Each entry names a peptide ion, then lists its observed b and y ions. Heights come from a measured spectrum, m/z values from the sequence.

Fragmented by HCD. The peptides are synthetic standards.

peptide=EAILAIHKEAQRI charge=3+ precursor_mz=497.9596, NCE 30
132.102 8 y1
201.087 11 b2
314.171 2 b3
372.722 4 y6++
416.262 2 y3
441.251 45 y7++
487.299 8 y4
497.793 42 y8++
533.312 86 y9++
589.854 100 y10++
616.341 15 y5
646.396 38 y11++
681.914 7 y12++
744.436 18 y6
881.495 8 y7

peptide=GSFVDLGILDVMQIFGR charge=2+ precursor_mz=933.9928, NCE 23
175.119 4 y1
232.140 23 y2
292.129 11 b3
379.209 32 y3
391.198 18 b4
492.293 17 y4
506.225 17 b5
619.309 34 b6
620.352 22 y5
676.330 22 b7
751.392 26 y6
788.432 6 y14++
789.414 46 b8
850.460 20 y7
902.498 18 b9
965.487 67 y8
1078.571 100 y9
1116.594 5 b11
1191.655 24 y10
1247.634 6 b12
1248.677 86 y11
1361.761 12 y12
1476.788 27 y13

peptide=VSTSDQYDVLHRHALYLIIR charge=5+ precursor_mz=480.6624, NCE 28
175.119 28 y1
187.108 38 b2
201.147 6 y3++
257.689 2 y4++
288.203 93 y2
375.187 5 b4
401.287 82 y3
431.263 4 y10+++
468.958 11 y11+++
490.214 16 b5
499.811 5 y8++
501.981 20 y12+++
514.371 38 y4
540.323 67 y13+++
577.861 17 y9++
594.677 100 y14+++
618.273 6 b6
637.363 5 y15+++
646.391 47 y10++
675.706 8 y16+++
677.434 30 y5
702.933 42 y11++
704.716 17 y17+++
738.399 2 y18+++
752.467 16 y12++
769.871 4 b13++
790.519 17 y6
805.390 2 b14++
809.981 18 y13++
861.556 10 y7
861.932 3 b15++
891.512 7 y14++
943.463 4 b16++
998.615 4 y8

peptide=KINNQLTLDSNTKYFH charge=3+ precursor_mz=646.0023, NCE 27
156.077 100 y1
242.186 15 b2
299.669 13 b5++
303.145 18 y2
348.179 8 y5++
356.211 5 b6++
405.201 13 y6++
406.735 28 b7++
448.717 77 y7++
466.208 21 y3
506.230 28 y8++
520.790 8 b9++
562.772 18 y9++
564.306 21 b10++
594.303 33 y4
598.331 36 b5
613.296 31 y10++
669.838 18 y11++
695.351 28 y5
711.415 36 b6
809.394 26 y6
812.462 54 b7
817.431 28 b14++
890.965 36 b15++
896.426 41 y7
904.452 51 y15++
925.547 10 b8
1011.453 59 y8
1040.573 28 b9
1124.537 21 y9
1225.585 18 y10

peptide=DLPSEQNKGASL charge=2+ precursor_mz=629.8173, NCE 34
132.102 13 y1
219.134 32 y2
229.118 11 b2
475.287 13 y5
515.762 100 y10++
572.304 2 y11++
589.330 14 y6
717.389 9 y7
846.432 13 y8
933.464 31 y9
969.464 1 b9
1030.516 17 y10
1040.501 2 b10